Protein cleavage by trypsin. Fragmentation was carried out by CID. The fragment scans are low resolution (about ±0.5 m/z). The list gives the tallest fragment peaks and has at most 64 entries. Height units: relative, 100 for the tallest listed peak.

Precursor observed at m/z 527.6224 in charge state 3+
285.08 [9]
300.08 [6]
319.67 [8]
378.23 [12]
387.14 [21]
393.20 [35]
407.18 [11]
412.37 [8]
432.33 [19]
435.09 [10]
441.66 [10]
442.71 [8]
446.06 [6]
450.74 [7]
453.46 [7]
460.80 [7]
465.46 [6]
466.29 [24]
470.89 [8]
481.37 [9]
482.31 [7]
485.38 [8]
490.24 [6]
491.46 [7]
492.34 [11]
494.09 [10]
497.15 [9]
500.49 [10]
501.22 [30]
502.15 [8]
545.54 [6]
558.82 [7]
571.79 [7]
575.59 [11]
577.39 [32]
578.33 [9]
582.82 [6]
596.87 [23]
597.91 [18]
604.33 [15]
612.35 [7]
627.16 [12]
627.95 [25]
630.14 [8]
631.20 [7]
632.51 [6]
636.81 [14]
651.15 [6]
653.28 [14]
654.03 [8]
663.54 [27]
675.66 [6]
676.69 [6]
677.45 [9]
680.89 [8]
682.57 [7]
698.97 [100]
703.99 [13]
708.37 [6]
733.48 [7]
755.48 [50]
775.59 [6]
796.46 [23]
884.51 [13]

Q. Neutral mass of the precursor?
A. Neutral mass = 3 × (m/z − 1.00728) = 1579.845 Da.

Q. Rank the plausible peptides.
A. ALAALKIDFHNPDR (prob. 99%)

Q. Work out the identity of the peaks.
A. 387.14: y3+, 450.74: y7++, 501.22: y4+, 502.15: y4+ M+1, 627.95: y10++, 663.54: y11++, 698.97: y12++, 703.99: b13++, 755.48: y13++, 796.46: b8+

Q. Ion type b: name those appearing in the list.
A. b8 and b13.